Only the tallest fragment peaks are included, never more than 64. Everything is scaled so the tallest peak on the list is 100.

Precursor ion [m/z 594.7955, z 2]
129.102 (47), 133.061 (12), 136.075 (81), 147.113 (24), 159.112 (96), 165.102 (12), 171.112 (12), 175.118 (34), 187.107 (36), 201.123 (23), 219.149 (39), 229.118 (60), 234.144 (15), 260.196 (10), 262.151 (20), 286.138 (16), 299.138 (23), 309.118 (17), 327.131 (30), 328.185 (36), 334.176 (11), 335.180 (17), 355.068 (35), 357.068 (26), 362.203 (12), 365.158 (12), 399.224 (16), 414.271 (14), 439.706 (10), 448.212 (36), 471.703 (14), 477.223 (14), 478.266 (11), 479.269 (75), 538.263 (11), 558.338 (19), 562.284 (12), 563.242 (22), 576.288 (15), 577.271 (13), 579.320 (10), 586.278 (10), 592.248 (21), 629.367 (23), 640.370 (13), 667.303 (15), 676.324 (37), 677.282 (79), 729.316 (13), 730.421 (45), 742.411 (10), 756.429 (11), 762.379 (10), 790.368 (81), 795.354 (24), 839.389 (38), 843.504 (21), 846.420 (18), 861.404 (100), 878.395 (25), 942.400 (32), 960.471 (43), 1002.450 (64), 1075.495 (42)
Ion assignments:
| m/z | ion |
|---|---|
| 861.404 | y8 |
| 790.368 | y7 |
| 677.282 | y6 |
| 229.118 | b2 |
| 960.471 | y9 |
| 1075.495 | y10 |
| 328.185 | b3 |
| 448.212 | y4 |
| 175.118 | y1 |
| 201.123 | a2 |
| 563.242 | y5 |
| 262.151 | y2 |
| 286.138 | internal-DVA |
| 399.224 | b4 |
| 586.278 | precursor-NH3²⁺ |
Best hit: IDVALNDGESR (99%)
Mods: none
Elemental formula: C48H81N15O20
Theoretical neutral mass: 1187.5782 Da
Mass error: -1.5 ppm
Share of listed intensity explained: 34%
Source protein: VPS26 retromer complex component A (Vps26a, A0A8C2LYK8)
Protein positions: 46-56
Species: Cricetulus griseus
Measured neutral mass: 1187.576 Da
Residues whose order the peaks leave open: G8-E9

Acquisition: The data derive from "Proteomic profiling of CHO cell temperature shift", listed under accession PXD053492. In terms of species, the sample is from Cricetulus griseus. The sample: strain: CHO-K1 (monoclonal antibody producing); material: cells; medium: SFM-II; treatment: temperature shift to 31 °C. Enzymatic digestion was performed using trypsin. Fragmentation by HCD; spectra measured on Orbitrap Eclipse.